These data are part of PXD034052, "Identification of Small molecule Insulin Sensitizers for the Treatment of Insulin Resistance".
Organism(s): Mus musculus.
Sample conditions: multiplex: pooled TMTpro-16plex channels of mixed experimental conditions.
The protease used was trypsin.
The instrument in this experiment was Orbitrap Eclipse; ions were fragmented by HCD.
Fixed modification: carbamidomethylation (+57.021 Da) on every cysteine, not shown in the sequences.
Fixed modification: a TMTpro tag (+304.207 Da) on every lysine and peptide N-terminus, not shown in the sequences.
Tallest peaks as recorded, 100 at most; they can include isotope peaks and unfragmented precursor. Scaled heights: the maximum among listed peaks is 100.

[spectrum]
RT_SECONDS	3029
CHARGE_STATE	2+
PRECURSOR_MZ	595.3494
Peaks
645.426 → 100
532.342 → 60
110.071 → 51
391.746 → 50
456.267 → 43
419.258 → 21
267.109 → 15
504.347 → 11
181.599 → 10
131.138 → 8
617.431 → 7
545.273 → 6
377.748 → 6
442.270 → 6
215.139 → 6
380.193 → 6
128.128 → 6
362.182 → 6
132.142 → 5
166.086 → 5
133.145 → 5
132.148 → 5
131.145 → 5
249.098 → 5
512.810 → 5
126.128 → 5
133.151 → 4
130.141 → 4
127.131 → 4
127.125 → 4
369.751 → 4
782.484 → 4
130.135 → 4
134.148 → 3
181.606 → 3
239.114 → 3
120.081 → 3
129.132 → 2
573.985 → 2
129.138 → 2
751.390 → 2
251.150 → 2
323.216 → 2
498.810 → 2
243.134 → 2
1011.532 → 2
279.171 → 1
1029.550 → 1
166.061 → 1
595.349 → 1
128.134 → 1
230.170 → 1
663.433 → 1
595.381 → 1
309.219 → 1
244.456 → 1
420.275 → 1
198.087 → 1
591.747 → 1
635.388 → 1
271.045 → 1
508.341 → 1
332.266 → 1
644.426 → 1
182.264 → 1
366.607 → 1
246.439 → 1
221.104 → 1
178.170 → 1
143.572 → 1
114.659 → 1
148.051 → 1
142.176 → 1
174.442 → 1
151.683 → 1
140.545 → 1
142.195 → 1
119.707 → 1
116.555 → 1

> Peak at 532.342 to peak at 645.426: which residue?
The gap equals 113.084 and corresponds to leucine or isoleucine (L/I), which has a residue mass of 113.084.

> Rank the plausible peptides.
NIIHELF (0.95)

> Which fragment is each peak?
110.071 = immonium H; 120.081 = immonium F; 126.128 = reporter ion; 127.125 = reporter ion; 127.131 = reporter ion; 128.128 = reporter ion; 128.134 = reporter ion; 129.132 = reporter ion; 129.138 = reporter ion; 130.135 = reporter ion; 130.141 = reporter ion; 131.138 = reporter ion; 131.145 = reporter ion; 132.142 = reporter ion; 132.148 = reporter ion; 133.145 = reporter ion; 133.151 = reporter ion; 134.148 = reporter ion; 166.086 = y1+; 215.139 = EL-CO internal; 239.114 = HE-CO internal; 243.134 = EL internal; 249.098 = HE-H2O internal; 251.150 = IH internal; 267.109 = HE internal; 279.171 = y2+; 362.182 = IHE-H2O internal; 380.193 = IHE internal; 391.746 = b4++; 419.258 = b1+; 456.267 = b5++; 504.347 = a2+; 512.810 = b6++; 532.342 = b2+; 545.273 = y4+; 595.349 = precursor++; 617.431 = a3+; 645.426 = b3+; 782.484 = b4+

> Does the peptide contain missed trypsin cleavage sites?
Zero.

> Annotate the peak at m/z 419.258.
The signal at m/z 419.258 is annotated b1+: the first residue (N), charge 1+.

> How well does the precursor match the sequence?
The deviation from the calculated m/z of 595.3487 is +1.3 ppm.